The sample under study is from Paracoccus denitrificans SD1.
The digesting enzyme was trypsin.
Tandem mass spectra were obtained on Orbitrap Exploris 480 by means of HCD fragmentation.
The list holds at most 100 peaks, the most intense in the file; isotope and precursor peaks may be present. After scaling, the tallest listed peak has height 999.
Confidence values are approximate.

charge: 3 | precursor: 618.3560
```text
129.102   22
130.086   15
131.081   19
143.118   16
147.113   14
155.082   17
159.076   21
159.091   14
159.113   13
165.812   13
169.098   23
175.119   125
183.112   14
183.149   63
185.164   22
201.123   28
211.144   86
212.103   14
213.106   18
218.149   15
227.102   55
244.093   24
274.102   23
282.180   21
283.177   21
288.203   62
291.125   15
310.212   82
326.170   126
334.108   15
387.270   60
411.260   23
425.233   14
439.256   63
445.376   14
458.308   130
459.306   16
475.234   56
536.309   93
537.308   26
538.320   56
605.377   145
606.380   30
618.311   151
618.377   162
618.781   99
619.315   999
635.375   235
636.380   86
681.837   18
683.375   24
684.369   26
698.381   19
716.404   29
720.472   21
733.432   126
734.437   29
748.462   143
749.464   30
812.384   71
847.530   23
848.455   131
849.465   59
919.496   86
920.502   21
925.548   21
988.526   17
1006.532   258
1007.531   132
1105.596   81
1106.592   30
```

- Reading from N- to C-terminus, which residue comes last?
  Arginine, symbol R.

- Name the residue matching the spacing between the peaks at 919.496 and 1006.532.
  The two peaks differ by 87.036; this matches serine (S), residue mass 87.032.

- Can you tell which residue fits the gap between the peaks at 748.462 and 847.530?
  The two peaks differ by 99.068; this matches valine (V), residue mass 99.068.

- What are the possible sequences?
  PLVPEVLVSADQFAVIR, probability 99%

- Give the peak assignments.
  1006.53: y(9)
635.38: b(6)
605.38: y(5)
748.46: b(7)
1007.53: y(9) M+1
848.46: y(7)
458.31: y(4)
733.43: y(6)
326.17: int. VPE
175.12: y(1)
536.31: b(5)
211.14: b(2)
919.50: y(8)
636.38: b(6) M+1
310.21: b(3)
1105.60: y(10)
183.15: a(2)
439.26: int. LVPE
288.20: y(2)
387.27: y(3)
849.47: y(7) M+1
538.32: int. PEVLV
227.10: int. PE
1106.59: y(10) M+1
749.46: b(7) M+1
606.38: y(5) M+1
716.40: y(6)-17
734.44: y(6) M+1
537.31: b(5) M+1
244.09: int. DQ
274.10: int. SAD
847.53: b(8)
159.08: int. SA
920.50: y(8) M+1
131.08: int. SA-28
988.53: y(9)-18